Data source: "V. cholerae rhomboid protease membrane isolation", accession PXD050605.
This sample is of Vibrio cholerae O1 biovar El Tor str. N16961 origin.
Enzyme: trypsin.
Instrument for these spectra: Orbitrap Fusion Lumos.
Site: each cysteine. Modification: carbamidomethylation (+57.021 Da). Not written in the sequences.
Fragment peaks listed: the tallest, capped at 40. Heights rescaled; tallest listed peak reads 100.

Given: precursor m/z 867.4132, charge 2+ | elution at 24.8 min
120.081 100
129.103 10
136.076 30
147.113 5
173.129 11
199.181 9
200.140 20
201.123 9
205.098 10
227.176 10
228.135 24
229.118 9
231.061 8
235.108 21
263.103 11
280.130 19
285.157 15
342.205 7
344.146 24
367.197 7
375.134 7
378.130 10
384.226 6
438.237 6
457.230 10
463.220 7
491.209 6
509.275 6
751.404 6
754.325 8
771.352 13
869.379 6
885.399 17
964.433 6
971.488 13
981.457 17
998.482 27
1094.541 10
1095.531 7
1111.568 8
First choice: NLGVEEENILLDDFGG
Probability correct: 0.99
Cleavages seen: 8 of 15; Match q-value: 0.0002; Source protein: Na(+)-translocating NADH-quinone reductase subunit F (nqrF, Q9X4Q8); Observed mass: 1732.812 Da; Stretches of unproven order: N1-L2, L11-D13, F14-G16
Assignments: 280.130: y3 +FGG | 228.135: b2 +NL | 285.157: b3 +G | 384.226: b4 +V | 771.352: b7 +EEE | 885.399: b8 +N | 998.482: b9 +I | 1111.568: b10 +L | 367.197: b4-NH3 | 754.325: b7-NH3 | 981.457: b9-NH3 | 1094.541: b10-NH3 | 200.140: a2 | 199.181: int. IL-CO | 201.123: int. VE-CO | 205.098: int. FG | 227.176: int. IL | 229.118: int. VE | 231.061: int. DD | 235.108: int. DF-CO | 263.103: int. DF | 342.205: int. LLD | 344.146: int. LDD | 378.130: int. DDF | 457.230: int. LLDD | 120.081: imm(F)
Probably co-isolated: MENLYFAGLFTDGELAKDVDYTGYELAAGYK (4+, m/z 866.91): 147.113: y1 | 375.134: b3 | 438.237: y4 | 509.275: y5 | 751.404: y7 | 971.488: y9